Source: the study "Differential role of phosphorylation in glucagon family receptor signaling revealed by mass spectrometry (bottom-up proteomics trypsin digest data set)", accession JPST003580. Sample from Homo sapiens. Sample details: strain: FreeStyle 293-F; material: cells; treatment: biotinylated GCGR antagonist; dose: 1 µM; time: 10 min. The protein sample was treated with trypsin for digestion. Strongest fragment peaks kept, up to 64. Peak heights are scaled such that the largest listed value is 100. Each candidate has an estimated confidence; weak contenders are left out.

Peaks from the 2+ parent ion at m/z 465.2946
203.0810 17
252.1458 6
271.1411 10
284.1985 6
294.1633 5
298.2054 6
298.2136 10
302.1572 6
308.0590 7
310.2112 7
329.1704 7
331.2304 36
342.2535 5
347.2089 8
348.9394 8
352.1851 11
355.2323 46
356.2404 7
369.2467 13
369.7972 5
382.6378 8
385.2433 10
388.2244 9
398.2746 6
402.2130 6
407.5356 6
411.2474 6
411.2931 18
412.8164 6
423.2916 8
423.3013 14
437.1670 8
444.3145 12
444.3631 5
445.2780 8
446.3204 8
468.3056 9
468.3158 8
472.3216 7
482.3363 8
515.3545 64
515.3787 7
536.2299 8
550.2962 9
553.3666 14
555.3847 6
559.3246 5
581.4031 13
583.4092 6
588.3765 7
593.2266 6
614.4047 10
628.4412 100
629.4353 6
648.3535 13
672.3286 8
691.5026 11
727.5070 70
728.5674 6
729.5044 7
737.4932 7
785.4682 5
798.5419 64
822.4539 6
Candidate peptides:
1) MAVLALLAK [0.99]
Modified residues: none
Molecular formula: C43H80N10O10S
Precursor error: -3.6 ppm
Share of listed intensity explained: 54%
Species: Homo sapiens
Residues whose order the peaks leave open: L7-K9
Peak assignments:
ion	m/z
b2	203.0810
int. AVL	284.1985
int. LAL	298.2136
b3	302.1572
y3	331.2304
int. AVLA	355.2323
int. ALLA	369.2467
int. LALL	411.2931
y4	444.3145
y5	515.3545
y6	628.4412
y7	727.5070
y8	798.5419